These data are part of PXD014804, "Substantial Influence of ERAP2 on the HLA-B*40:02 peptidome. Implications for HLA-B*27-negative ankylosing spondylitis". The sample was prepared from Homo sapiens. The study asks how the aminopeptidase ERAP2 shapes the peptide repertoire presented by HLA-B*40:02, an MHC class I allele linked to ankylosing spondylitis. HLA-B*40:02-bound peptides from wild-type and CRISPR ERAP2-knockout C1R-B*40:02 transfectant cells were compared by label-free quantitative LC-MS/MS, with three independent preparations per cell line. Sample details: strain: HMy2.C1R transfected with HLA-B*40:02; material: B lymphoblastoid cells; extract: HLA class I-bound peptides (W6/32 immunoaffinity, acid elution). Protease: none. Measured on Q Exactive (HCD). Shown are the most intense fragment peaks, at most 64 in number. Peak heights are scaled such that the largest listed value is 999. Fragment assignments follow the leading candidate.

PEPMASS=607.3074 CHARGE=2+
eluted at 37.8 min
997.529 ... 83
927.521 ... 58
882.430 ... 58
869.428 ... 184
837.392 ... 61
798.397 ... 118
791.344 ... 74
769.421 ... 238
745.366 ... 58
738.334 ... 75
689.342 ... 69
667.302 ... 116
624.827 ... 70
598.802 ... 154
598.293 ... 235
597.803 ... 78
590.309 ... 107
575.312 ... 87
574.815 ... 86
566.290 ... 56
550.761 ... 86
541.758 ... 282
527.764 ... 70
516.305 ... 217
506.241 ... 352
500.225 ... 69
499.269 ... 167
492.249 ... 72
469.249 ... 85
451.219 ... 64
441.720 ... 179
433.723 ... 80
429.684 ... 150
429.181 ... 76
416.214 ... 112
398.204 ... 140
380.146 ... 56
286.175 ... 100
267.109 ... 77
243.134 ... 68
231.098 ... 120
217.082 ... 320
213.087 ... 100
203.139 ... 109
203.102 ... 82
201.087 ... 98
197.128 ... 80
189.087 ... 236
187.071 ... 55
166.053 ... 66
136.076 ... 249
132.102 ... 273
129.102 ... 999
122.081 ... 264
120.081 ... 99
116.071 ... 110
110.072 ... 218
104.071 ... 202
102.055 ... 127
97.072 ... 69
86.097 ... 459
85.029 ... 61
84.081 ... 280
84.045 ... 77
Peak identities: y1 at 132.102, y2 at 203.139, y7 at 798.397, y8 at 869.428, y9 at 997.529, y9 2+ at 499.269, b2 at 217.082, b4 at 416.214, b7 at 745.366, b8 at 882.430, b8 2+ at 441.720, b9 2+ at 506.241, b10 2+ at 541.758, b4-H2O at 398.204, a2 at 189.087, internal-EA at 201.087, internal-IE at 243.134, internal-EH at 267.109, imm(E-H2O) at 84.045, imm(K-NH3) at 84.081, imm(L/I) at 86.097, imm(E) at 102.055, imm(H) at 110.072
Call: SEKASIEHEAL
P(correct): 99%
Next best: none
Elemental formula: C51H84N14O20
Theoretical neutral mass: 1212.5986 Da
Intensity explained: 44%
Cleavages seen: 7 of 10
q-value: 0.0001
Protein: Centromere protein F (CENPF, P49454)
Position in protein: 1909-1919
Stretches of unproven order: S1-E2, S5-E7